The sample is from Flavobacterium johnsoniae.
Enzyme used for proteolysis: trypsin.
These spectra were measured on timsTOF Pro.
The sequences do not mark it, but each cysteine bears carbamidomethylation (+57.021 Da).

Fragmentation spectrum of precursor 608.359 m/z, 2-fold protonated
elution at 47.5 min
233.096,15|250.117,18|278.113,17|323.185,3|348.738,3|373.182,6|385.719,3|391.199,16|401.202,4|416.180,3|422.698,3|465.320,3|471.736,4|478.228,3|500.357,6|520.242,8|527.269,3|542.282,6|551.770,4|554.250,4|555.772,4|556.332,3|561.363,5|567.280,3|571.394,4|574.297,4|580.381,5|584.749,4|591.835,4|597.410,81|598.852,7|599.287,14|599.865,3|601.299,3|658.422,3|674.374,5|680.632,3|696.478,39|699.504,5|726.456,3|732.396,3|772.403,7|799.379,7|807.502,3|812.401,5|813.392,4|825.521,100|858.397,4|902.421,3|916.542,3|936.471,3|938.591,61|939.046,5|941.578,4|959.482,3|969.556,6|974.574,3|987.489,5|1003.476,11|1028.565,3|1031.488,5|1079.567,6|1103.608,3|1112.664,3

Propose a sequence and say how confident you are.
NYIEVPLLVR
Estimated probability: 99%

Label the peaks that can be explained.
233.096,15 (n/a)|250.117,18 (a2+)|278.113,17 (b2+)|323.185,3 (n/a)|348.738,3 (n/a)|373.182,6 (n/a)|385.719,3 (n/a)|391.199,16 (b3+)|401.202,4 (n/a)|416.180,3 (n/a)|422.698,3 (n/a)|465.320,3 (n/a)|471.736,4 (n/a)|478.228,3 (n/a)|500.357,6 (y4+)|520.242,8 (b4+)|527.269,3 (n/a)|542.282,6 (n/a)|551.770,4 (n/a)|554.250,4 (n/a)|555.772,4 (n/a)|556.332,3 (n/a)|561.363,5 (n/a)|567.280,3 (n/a)|571.394,4 (n/a)|574.297,4 (n/a)|580.381,5 (y5-NH3+)|584.749,4 (n/a)|591.835,4 (n/a)|597.410,81 (y5+)|598.852,7 (n/a)|599.287,14 (n/a)|599.865,3 (n/a)|601.299,3 (b5-H2O+)|658.422,3 (n/a)|674.374,5 (n/a)|680.632,3 (n/a)|696.478,39 (y6+)|699.504,5 (n/a)|726.456,3 (n/a)|732.396,3 (n/a)|772.403,7 (n/a)|799.379,7 (n/a)|807.502,3 (n/a)|812.401,5 (n/a)|813.392,4 (n/a)|825.521,100 (y7+)|858.397,4 (n/a)|902.421,3 (n/a)|916.542,3 (n/a)|936.471,3 (n/a)|938.591,61 (n/a)|939.046,5 (n/a)|941.578,4 (n/a)|959.482,3 (n/a)|969.556,6 (n/a)|974.574,3 (n/a)|987.489,5 (n/a)|1003.476,11 (n/a)|1028.565,3 (n/a)|1031.488,5 (n/a)|1079.567,6 (n/a)|1103.608,3 (n/a)|1112.664,3 (n/a)

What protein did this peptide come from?
Outer membrane protein beta-barrel domain-containing protein (BKM63_12485, A0A1J7BRM5), residues 105 to 114; the same sequence is also encoded elsewhere (other genes: 1).

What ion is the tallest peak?
The identity of the m/z 825.521 peak is y7+: the last 7 residues (EVPLLVR), charge 1+.

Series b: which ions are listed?
b2, b3 and b4.

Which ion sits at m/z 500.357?
Identity of m/z 500.357: y4+ - the last 4 residues (LLVR), charge 1+.